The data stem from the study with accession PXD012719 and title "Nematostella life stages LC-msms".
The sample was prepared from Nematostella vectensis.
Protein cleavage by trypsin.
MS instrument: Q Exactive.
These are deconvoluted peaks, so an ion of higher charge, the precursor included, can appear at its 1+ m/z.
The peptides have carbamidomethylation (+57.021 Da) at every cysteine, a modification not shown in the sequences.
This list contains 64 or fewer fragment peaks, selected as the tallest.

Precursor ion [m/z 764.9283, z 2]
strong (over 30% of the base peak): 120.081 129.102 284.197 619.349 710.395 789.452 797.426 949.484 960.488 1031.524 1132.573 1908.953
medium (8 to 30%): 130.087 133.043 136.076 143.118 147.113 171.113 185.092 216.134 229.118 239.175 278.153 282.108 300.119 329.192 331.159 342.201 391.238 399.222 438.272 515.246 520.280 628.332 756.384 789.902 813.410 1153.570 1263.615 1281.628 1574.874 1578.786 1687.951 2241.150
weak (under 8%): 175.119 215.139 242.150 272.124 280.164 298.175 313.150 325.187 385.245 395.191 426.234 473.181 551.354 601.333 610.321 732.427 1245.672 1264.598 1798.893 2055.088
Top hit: GILLTAYSPLGNPGR (high, 99%)
Chemical formula: C69H113N19O20 | Calculated mass: 1527.8409 Da | Precursor mass error: +0.7 ppm | Protein match: NADP-dependent oxidoreductase domain-containing protein (NEMVEDRAFT_v1g190239, A7SIT3) | Position in protein: 205-219
Matched peaks:
imm. Y: 136.08
a2: 143.12
b2: 171.11
y1: 175.12
int(SPL-H2O): 280.16
b3: 284.20
int(SPL): 298.18
y3: 329.19
b6-H2O: 551.35
y7: 710.40
b7: 732.43
y8: 797.43
y9: 960.49
y10: 1031.52
y11: 1132.57